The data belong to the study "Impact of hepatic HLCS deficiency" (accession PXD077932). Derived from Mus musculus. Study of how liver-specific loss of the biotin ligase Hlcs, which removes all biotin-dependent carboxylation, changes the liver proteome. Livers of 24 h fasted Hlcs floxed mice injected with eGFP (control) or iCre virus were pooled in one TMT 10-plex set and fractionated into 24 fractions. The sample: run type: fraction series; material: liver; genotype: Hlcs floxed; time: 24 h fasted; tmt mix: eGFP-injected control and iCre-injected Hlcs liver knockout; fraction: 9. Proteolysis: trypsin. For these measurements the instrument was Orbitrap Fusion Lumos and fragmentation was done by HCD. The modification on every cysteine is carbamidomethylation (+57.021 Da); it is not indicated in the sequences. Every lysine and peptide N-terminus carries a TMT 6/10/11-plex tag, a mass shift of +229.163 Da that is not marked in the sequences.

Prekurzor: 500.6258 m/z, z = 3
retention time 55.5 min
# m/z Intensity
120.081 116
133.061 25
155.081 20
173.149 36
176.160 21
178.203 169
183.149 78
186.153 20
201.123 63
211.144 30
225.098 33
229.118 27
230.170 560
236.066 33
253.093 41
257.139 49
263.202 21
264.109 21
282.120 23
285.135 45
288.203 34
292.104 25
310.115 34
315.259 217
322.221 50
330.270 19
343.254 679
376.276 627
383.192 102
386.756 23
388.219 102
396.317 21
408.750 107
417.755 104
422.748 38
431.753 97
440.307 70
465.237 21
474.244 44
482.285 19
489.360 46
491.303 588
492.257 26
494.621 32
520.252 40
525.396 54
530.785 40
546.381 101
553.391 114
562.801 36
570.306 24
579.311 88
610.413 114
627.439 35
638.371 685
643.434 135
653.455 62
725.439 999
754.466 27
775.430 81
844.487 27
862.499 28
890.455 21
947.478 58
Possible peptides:
1) LPIGN[Deamidated]HFDK - 0.99
Error: +0.4 ppm
Explained intensity: 82%
Backbone bonds with an ion: 8 of 8
Protein's organism: Mus musculus
Labelled peaks:
imm. F: 120.081
PI-28 internal: 183.149
PI internal: 211.144
N[Deamidated]H-28 internal: 225.098
tag ion: 230.170
N[Deamidated]H internal: 253.093
HF-28 internal: 257.139
HF internal: 285.135
GN[Deamidated]H internal: 310.115
a1: 315.259
b1: 343.254
y1: 376.276
PIGN[Deamidated] internal: 383.192
y4^2: 388.219
b6-18^2: 422.748
b6^2: 431.753
b2: 440.307
y6-18^2: 465.237
y6^2: 474.244
y2: 491.303
precursor-18^3: 494.621
PIGN[Deamidated]H internal: 520.252
a3: 525.396
y7^2: 530.785
b3: 553.391
b8^2: 562.801
y8-18^2: 570.306
y8^2: 579.311
b4: 610.413
y3: 638.371
b5: 725.439
y4: 775.430
b6-18: 844.487
b6: 862.499
y5: 890.455
y6: 947.478